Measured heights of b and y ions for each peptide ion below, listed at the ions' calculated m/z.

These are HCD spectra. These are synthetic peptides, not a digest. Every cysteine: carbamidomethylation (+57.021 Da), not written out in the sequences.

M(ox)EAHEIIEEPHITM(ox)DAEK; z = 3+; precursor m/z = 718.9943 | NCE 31
147.1128,419 = y1
276.1554,135 = y2
277.0853,243 = b2
347.1925,351 = y3
348.1224,270 = b3
364.1576,68 = b6++
462.2195,54 = y4
480.7264,324 = y8++
485.1813,149 = b4
529.2527,1000 = y9++
549.7422,54 = b9++
593.7740,68 = y10++
598.2686,41 = b10++
609.2549,68 = y5
614.2239,406 = b5
658.2953,68 = y11++
666.7981,432 = b11++
710.3026,541 = y6
714.8374,216 = y12++
723.3401,135 = b12++
727.3079,392 = b6
771.3795,149 = y13++
773.8640,81 = b13++
823.3866,446 = y7
835.9008,176 = y14++
840.3920,270 = b7
847.3817,81 = b14++
904.4302,257 = y15++
904.8951,378 = b15++
939.9487,95 = y16++
940.4137,162 = b16++
960.4455,149 = y8
969.4346,311 = b8
1004.4700,27 = y17++
1004.9350,108 = b17++
1057.4983,297 = y9
1098.4772,554 = b9
1186.5409,27 = y10
1195.5299,54 = b10
1315.5835,68 = y11
1332.5889,27 = b11
1428.6675,54 = y12
1541.7516,27 = y13

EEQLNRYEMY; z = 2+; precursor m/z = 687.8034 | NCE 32
182.0812,1000 = y1
259.0925,200 = b2
313.1216,490 = y2
387.1510,230 = b3
467.2249,30 = b7++
531.7462,30 = b8++
761.3287,250 = y5
770.3792,270 = b6
875.3716,850 = y6
933.4424,190 = b7
988.4557,750 = y7
1062.4851,990 = b8
1116.5143,450 = y8
1193.5255,180 = b9

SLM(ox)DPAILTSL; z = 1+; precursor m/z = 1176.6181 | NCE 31
348.1588,160 = b3
463.1857,520 = b4
560.2385,150 = b5
631.2756,810 = b6
714.4396,200 = y7
744.3597,1000 = b7
857.4437,320 = b8
958.4914,130 = b9

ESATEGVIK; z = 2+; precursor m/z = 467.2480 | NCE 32
147.1128,510 = y1
217.0819,140 = b2
260.1969,660 = y2
288.1190,150 = b3
323.6921,90 = y6++
359.2653,80 = y3
402.7267,160 = y8++
416.2867,900 = y4
545.3293,690 = y5
646.3770,1000 = y6
717.4141,530 = y7
804.4462,200 = y8

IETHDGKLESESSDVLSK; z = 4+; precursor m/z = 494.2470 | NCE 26
147.1128,160 = y1
174.1181,30 = y3++
223.6523,80 = y4++
234.1448,410 = y2
241.1239,40 = b4++
243.1339,220 = b2
281.1658,30 = y5++
298.6374,20 = b5++
324.6818,100 = y6++
344.1816,20 = b3
347.2289,750 = y3
368.1978,120 = y7++
370.8524,30 = b10+++
391.1956,20 = b7++
413.8666,190 = b11+++
432.7191,10 = y8++
442.8773,140 = b12+++
446.2973,450 = y4
447.7376,20 = b8++
476.2351,40 = y9++
481.2405,40 = b4
510.2303,70 = b14+++
512.2589,60 = b9++
540.7564,20 = y10++
544.2688,120 = y15+++
555.7749,140 = b10++
561.3243,560 = y5
577.9514,440 = y16+++
596.2675,60 = b5
609.9584,10 = b17+++
620.2962,390 = b11++
620.9656,850 = y17+++
648.3563,510 = y6
663.8123,240 = b12++
689.8566,20 = y13++
707.3282,90 = b13++
735.3883,480 = y7
747.3701,130 = y14++
764.8417,1000 = b14++
781.3839,50 = b7
814.3759,150 = b15++
815.8996,30 = y15++
864.4309,40 = y8
894.4680,20 = b8
951.4630,50 = y9
1023.5106,40 = b9
1740.8286,10 = b16

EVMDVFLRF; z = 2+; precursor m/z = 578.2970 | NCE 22
166.0863,450 = y1
229.1183,420 = b2
322.1874,290 = y2
435.2714,220 = y3
464.2415,250 = y7++
475.1857,90 = b4
495.7575,100 = b8++
582.3398,1000 = y4
681.4083,340 = y5
796.4352,550 = y6
927.4757,860 = y7
990.5077,90 = b8

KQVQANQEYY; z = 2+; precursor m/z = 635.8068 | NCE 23
182.0812,270 = y1
257.1608,20 = b2
345.1445,640 = y2
356.2292,120 = b3
399.2169,60 = b7++
463.7382,340 = b8++
474.1871,30 = y3
484.2878,110 = b4
545.2698,250 = b9++
555.3250,100 = b5
602.2457,40 = y4
669.3679,60 = b6
716.2886,40 = y5
787.3257,40 = y6
797.4265,150 = b7
915.3843,60 = y7
926.4690,1000 = b8
1014.4527,20 = y8
1089.5323,310 = b9

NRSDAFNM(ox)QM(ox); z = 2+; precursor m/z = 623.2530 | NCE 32
166.0532,860 = y1
271.1513,140 = b2
294.1118,270 = y2
346.1616,10 = b6++
358.1833,60 = b3
403.1830,90 = b7++
441.1472,160 = y3
473.2103,610 = b4
476.7007,250 = b8++
544.2474,620 = b5
555.1901,90 = y4
691.3158,820 = b6
702.2585,30 = y5
805.3588,1000 = b7
952.3942,360 = b8
1080.4528,190 = b9

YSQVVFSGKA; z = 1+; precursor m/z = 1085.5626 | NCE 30
218.1499,130 = y2
251.1026,70 = b2
275.1714,120 = y3
362.2034,420 = y4
379.1612,750 = b3
478.2296,1000 = b4
509.2718,830 = y5
577.2980,390 = b5
608.3402,590 = y6
707.4086,150 = y7
724.3665,170 = b6
811.3985,90 = b7
835.4672,90 = y8
922.4993,70 = y9

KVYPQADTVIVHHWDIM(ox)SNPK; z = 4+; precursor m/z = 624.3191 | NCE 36
147.1128,250 = y1
228.1707,70 = b2
244.1656,1000 = y2
308.6763,60 = b5++
358.2085,80 = y3
391.2340,1000 = b3
445.2405,190 = y4
452.2322,60 = b8++
488.2867,220 = b4
572.2662,510 = y9++
592.2759,200 = y5
616.3453,410 = b5
640.7957,480 = y10++
687.3824,200 = b6
690.3299,270 = y11++
705.3600,190 = y6
746.8719,390 = y12++
796.4061,150 = y13++
802.4094,340 = b7
820.3869,210 = y7
846.9299,70 = y14++
903.4570,330 = b8
904.4434,140 = y15++
1002.5255,150 = b9
1006.4662,430 = y8
1143.5251,360 = y9
1280.5841,110 = y10

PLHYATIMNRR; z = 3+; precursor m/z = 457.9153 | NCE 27
175.1190,70 = y1
211.1441,90 = b2
348.2030,50 = b3
395.7213,20 = y6++
431.2398,130 = y7++
512.7715,560 = y8++
576.3035,10 = y4
581.3009,1000 = y9++
582.3035,160 = b5
637.8430,310 = y10++
861.4724,10 = y7

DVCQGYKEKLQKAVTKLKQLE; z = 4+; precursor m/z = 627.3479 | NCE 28
148.0604,222 = y1
215.1026,167 = b2
261.1445,111 = y2
375.1333,56 = b3
626.3365,111 = b16+++
630.3821,56 = y5
668.7333,167 = y17+++
699.9376,56 = y12++
711.4194,167 = y18+++
749.4157,111 = b19+++
764.7630,1000 = y19+++
787.1104,167 = b20+++

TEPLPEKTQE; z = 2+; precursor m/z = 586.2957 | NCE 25
148.0604,20 = y1
231.0975,240 = b2
328.1503,50 = b3
366.1821,100 = y6++
422.7242,10 = y7++
441.2344,60 = b4
471.2505,1000 = y8++
505.2617,10 = y4
731.3570,580 = y6
844.4411,20 = y7
941.4938,230 = y8

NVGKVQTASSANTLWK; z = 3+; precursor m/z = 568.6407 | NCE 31
147.1128,323 = y1
214.1186,485 = b2
333.1921,495 = y2
410.2216,20 = y7++
446.2762,111 = y3
498.3035,20 = b5
547.3239,151 = y4
653.3435,20 = y12++
661.3668,313 = y5
727.4097,71 = b7
732.4039,394 = y6
745.9017,677 = y14++
795.4359,30 = y15++
798.4468,30 = b8
819.4359,404 = y7
906.4680,1000 = y8
977.5051,252 = y9
1078.5527,283 = y10
1206.6113,131 = y11
1305.6797,91 = y12